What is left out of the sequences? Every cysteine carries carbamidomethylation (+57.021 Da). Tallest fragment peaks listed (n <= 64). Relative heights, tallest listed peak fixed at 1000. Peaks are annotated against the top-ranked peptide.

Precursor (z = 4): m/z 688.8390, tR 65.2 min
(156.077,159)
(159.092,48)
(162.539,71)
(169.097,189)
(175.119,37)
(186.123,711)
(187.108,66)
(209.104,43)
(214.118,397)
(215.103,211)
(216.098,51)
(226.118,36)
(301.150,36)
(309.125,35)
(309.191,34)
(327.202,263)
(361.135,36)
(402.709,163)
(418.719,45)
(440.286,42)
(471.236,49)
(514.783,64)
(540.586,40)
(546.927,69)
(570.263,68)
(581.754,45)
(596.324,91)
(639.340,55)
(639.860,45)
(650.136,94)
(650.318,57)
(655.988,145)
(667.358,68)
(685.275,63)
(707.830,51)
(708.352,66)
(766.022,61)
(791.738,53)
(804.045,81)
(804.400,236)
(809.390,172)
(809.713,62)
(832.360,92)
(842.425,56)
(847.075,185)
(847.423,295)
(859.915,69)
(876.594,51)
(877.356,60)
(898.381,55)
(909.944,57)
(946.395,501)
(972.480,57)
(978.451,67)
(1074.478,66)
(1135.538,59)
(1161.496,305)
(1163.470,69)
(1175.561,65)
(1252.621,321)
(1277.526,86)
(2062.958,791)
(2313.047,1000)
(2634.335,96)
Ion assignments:
* 156.077 = y1
* 159.092 = imm(W)
* 186.123 = a2
* 187.108 = DV-CO internal
* 209.104 = HA internal
* 214.118 = b2
* 215.103 = DV internal
* 309.191 = b3-H2O
* 327.202 = b3
* 402.709 = y7^2
* 440.286 = b4
* 471.236 = y8^2
* 596.324 = y5
* 650.318 = b17^3
* 667.358 = y6
* 708.352 = y12^2
* 804.400 = y7
* 809.390 = y21^3
* 847.075 = y22^3
* 909.944 = y16^2
* 978.451 = y17^2
* 1135.538 = b20^2
* 1252.621 = y11
* 2313.047 = y20
ID: NVIIWGNHSSTQYPDVHHAIVNNH
Assignment confidence: near certain
Molecular formula: C122H178N38O36
Calculated mass: 2751.3266 Da
Precursor error: +0.1 ppm
Bonds covered: 13 of 23
Source protein: Malate dehydrogenase (LOC113046895, A0A6P6JXP0)
Termini: one end was not made by the enzyme

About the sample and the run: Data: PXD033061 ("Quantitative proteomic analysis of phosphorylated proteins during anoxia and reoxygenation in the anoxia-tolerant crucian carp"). The sample derives from Carassius carassius. Sample conditions: material: brain; extract: phosphopeptides (TiO2 enrichment). Digestion: trypsin. What were the spectra measured on? Q Exactive.